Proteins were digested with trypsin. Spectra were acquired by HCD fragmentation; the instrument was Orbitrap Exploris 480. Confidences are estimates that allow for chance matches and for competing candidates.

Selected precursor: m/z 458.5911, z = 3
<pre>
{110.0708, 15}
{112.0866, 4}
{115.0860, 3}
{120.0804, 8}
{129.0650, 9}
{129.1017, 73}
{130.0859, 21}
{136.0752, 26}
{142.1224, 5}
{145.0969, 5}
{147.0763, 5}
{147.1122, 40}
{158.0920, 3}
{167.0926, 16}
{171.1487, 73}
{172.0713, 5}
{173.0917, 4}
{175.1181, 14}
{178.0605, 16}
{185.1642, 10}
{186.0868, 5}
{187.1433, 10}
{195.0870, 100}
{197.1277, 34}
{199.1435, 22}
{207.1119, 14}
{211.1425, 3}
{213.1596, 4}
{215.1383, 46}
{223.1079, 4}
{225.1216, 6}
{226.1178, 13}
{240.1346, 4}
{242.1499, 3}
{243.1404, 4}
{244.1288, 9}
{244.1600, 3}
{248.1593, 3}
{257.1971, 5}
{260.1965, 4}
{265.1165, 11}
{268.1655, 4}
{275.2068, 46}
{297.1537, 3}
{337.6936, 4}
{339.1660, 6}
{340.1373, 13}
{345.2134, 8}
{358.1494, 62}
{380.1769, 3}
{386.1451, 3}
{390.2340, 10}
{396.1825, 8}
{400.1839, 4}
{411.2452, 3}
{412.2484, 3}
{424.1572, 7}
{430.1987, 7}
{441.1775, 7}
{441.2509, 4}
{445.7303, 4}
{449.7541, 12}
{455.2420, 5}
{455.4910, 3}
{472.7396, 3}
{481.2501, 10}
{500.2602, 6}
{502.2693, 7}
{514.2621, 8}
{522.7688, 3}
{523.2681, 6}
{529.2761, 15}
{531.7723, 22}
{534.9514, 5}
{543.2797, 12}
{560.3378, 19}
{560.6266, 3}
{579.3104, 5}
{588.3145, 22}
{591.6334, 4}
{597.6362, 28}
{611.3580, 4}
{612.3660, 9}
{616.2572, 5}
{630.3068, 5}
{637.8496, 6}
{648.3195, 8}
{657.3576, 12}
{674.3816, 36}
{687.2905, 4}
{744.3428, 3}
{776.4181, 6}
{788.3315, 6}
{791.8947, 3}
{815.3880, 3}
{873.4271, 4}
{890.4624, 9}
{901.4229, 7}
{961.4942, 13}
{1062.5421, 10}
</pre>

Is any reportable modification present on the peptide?
No.

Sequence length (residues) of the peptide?
Number of residues: 12.

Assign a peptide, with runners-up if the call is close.
VVLTANKEEDKK
Est. probability: 99%

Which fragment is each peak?
  129.1017 y1-H2O
  130.0859 y1-NH3
  147.1122 y1
  171.1487 a2
  199.1435 b2
  257.1971 y2-H2O
  275.2068 y2
  390.2340 y3
  445.7303 y7^2
  472.7396 y8-NH3^2
  481.2501 y8^2
  522.7688 y9-H2O^2
  531.7723 y9^2
  579.3104 y10-H2O^2
  588.3145 y10^2
  630.3068 y5-H2O
  637.8496 y11^2
  648.3195 y5
  776.4181 y6
  873.4271 y7-NH3
  890.4624 y7
  961.4942 y8
  1062.5421 y9